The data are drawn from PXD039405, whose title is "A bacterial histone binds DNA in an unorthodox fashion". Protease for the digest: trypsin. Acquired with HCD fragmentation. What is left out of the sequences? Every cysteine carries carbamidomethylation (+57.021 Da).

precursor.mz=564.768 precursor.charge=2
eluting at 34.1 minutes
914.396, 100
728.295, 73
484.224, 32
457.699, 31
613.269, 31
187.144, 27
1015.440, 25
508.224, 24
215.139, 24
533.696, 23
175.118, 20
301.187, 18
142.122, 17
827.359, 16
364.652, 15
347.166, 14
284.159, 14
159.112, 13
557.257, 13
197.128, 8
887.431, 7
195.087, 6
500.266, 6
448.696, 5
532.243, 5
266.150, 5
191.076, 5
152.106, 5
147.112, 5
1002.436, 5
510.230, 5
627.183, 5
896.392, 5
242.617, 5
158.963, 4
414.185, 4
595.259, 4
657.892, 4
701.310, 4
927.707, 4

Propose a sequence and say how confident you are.
LTSVDEHGDR
Match confidence: very strong, 99%

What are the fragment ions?
175.118 (y1), 187.144 (a2), 195.087 (internal HG), 197.128 (b2-H2O), 215.139 (b2), 284.159 (b3-H2O), 347.166 (y3), 364.652 (y6^2), 414.185 (y7^2), 448.696 (y8-H2O^2), 457.699 (y8^2), 484.224 (y4), 508.224 (y9^2), 595.259 (y5-H2O), 613.269 (y5), 728.295 (y6), 827.359 (y7), 896.392 (y8-H2O), 914.396 (y8), 1015.440 (y9)